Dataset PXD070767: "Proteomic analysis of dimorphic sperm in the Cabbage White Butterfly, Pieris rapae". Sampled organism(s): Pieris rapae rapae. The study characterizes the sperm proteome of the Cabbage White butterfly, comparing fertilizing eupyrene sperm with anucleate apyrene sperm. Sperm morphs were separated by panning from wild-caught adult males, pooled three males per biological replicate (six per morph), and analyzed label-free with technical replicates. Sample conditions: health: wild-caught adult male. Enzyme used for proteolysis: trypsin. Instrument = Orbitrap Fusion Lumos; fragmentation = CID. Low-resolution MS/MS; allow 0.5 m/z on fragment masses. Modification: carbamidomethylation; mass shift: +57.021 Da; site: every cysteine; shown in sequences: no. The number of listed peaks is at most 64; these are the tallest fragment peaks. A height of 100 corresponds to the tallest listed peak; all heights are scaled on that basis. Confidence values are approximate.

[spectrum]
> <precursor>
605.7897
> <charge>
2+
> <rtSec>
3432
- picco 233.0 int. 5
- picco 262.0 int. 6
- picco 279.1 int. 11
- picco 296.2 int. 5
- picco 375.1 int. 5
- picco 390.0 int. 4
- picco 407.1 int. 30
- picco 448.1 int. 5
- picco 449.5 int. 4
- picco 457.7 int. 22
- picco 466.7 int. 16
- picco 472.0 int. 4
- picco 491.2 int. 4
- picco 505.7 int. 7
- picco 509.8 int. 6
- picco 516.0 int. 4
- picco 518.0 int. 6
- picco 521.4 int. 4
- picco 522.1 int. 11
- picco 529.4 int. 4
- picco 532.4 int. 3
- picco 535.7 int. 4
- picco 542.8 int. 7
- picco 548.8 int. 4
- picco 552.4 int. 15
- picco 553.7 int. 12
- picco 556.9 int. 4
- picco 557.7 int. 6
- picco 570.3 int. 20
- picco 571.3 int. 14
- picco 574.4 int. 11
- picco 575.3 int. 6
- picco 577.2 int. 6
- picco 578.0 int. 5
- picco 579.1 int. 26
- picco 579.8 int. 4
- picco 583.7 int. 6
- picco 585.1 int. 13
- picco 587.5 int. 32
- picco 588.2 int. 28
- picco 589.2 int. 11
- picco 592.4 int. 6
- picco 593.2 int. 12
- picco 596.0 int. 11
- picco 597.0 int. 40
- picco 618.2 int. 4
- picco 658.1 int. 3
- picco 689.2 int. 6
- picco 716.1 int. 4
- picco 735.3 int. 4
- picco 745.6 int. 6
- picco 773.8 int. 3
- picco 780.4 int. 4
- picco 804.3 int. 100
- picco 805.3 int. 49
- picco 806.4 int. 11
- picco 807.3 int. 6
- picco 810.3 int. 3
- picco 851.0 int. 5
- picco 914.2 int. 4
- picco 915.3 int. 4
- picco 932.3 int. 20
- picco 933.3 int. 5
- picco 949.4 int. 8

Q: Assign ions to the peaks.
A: 262.0 y2 +DK, 375.1 y3 +L, 522.1 y4 +F, 593.2 y5 +A, 804.3 y7 +PN, 466.7 y8^2+ +Q, 279.1 b2 +YD, 407.1 b3 +Q, 618.2 b5 +PN, 689.2 b6 +A, 949.4 b8 +FL, 457.7 y8-H2O^2+, 390.0 b3-NH3, 932.3 y8 or b8-NH3, 597.0 p-H2O^2+, 805.3 y7 isotope

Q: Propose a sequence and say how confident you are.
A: YDQPNAFLDK
Probability: 0.99
Lower-ranked matches: -

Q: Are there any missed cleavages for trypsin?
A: Zero missed sites.

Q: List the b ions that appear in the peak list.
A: b2, b3, b5, b6 and b8.

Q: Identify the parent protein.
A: Uncharacterized protein (PIBRA_LOCUS9956, A0A9P0TRI4, Pieris brassicae), residues 102 to 111; number of other genes with the same peptide: 1.